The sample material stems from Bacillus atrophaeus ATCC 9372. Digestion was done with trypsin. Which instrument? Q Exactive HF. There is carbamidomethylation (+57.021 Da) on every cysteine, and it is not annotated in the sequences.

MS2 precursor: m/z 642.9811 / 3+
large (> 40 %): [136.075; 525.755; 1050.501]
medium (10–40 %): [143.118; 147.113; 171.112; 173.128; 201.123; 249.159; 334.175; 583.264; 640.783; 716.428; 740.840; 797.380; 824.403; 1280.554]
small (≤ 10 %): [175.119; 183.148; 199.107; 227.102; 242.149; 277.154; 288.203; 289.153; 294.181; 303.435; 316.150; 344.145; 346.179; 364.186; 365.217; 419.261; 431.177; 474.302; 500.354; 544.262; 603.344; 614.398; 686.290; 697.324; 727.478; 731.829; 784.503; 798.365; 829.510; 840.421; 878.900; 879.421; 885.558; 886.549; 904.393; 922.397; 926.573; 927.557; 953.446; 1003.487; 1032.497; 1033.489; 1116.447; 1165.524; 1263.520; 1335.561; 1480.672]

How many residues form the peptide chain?
17 residues in total.

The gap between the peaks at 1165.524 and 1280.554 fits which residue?
The gap amounts to 115.030; the matching residue is aspartate (D) at residue mass 115.027.

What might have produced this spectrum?
* GLYLSIDDPEGMRDAFK [99%]

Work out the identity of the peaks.
immonium Y 136.075
a2 143.118
y1 147.113
b2 171.112
LS-CO internal 173.128
LS internal 201.123
PE internal 227.102
y2-NH3 277.154
y2 294.181
SID internal 316.150
b3 334.175
IDD internal 344.145
YLS internal 364.186
y3 365.217
SIDD internal 431.177
y9(2+) 525.755
y10(2+) 583.264
y11(2+) 640.783
PEGMRD internal 686.290
y12(2+) 697.324
y13-H2O(2+) 731.829
y13(2+) 740.840
y14(2+) 797.380
y7 824.403
y8 953.446
y9-H2O 1032.497
y9 1050.501
y10 1165.524
y11-NH3 1263.520
y11 1280.554
y13 1480.672
Likely co-fragmented peptide: TPYHIVEYPILEVTVR [z=3] - y1 175.119, b2 199.107, y4 474.302, y5 603.344, y6 716.428, y7 829.510, b7 840.421, b8 1003.487